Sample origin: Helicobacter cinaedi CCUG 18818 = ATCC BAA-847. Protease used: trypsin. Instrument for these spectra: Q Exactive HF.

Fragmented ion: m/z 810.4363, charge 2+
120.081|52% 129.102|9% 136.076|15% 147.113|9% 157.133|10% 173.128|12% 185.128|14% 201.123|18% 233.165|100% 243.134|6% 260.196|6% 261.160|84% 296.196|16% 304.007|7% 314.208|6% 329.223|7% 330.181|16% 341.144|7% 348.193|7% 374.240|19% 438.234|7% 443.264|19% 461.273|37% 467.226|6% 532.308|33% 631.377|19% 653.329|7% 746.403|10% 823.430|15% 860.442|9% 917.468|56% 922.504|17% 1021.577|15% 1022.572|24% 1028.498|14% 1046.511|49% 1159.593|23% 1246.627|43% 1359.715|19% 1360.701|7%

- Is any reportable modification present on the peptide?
  Modifications to report: none.

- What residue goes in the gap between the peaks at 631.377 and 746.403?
  The spacing comes out at 115.026. That corresponds to aspartate (D), residue mass 115.027.

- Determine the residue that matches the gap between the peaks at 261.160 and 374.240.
  The distance between the peaks is 113.080, which fits the residue mass of leucine or isoleucine (L/I), 113.084.

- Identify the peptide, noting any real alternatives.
  FLLSLEGNDVASNLK, probability 0.99

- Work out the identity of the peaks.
  233.165	a2
261.160	b2
917.468	y9
120.081	imm. F
1046.511	y10
1246.627	b12
461.273	b4
532.308	y5
1159.593	b11
374.240	b3
631.377	y6
1359.715	y13
443.264	b4-H2O
201.123	internal LS
296.196	internal LLS-H2O
1028.498	y10-H2O
173.128	internal LS-CO
746.403	y7
129.102	y1-H2O
860.442	y8
147.113	y1
260.196	y2
314.208	internal LLS
243.134	internal LE
Likely also present: ALANNIVVGLSQGFSK (2+), giving b2 185.128, y4 438.234, y6 653.329, y8 823.430, y9 922.504